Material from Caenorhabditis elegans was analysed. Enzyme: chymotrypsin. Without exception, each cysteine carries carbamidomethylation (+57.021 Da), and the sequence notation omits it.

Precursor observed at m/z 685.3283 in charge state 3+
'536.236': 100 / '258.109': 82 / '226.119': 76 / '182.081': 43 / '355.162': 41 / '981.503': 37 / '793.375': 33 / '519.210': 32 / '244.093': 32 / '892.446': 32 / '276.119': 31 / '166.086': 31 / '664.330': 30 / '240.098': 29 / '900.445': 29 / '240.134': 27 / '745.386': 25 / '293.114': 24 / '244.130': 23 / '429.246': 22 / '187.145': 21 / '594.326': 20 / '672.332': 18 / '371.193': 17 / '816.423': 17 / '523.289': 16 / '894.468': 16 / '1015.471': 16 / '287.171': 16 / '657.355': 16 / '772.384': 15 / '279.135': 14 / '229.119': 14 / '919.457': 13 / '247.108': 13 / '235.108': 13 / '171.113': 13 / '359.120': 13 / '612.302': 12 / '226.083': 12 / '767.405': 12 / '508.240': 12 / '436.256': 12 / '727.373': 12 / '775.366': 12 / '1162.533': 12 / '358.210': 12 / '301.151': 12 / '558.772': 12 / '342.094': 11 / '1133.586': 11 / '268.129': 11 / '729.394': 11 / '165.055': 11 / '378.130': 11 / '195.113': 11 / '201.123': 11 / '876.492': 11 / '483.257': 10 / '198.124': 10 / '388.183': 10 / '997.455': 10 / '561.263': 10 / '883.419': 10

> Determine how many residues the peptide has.
Peptide length = 17 residues.

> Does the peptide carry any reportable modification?
No, none to report.

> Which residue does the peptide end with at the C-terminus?
Tyrosine [Y].

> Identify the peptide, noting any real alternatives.
DQDKGKIDDFVEKPQEY
Chance of being right: 99%

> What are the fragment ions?
536.236 → y4
182.081 → y1
355.162 → internal-PQE
793.375 → y6
519.210 → y4-NH3
244.093 → b2
892.446 → y7
664.330 → y5
900.445 → b8
293.114 → y2-H2O
429.246 → internal-DKGK
672.332 → b6
1015.471 → b9
235.108 → b4-H2O 2+
359.120 → b3
226.083 → b2-H2O
767.405 → b7-H2O
508.240 → b9 2+
775.366 → y6-H2O
1162.533 → b10
301.151 → internal-DKG
342.094 → b3-NH3
378.130 → internal-DDF
483.257 → internal-EKPQ
388.183 → y6-H2O 2+
997.455 → b9-H2O
883.419 → b8-NH3

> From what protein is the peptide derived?
Mannose-1-phosphate guanylyltransferase catalytic subunit beta (tag-335, A3QMC8), residues 149 to 165.

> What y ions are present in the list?
y1, y4, y5, y6 and y7.

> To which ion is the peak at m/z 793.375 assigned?
m/z 793.375 is due to y6, that is, the last 6 residues (EKPQEY), charge 1+.

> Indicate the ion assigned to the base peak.
At m/z 536.236: y4, corresponding to the last 4 residues (PQEY), charge 1+.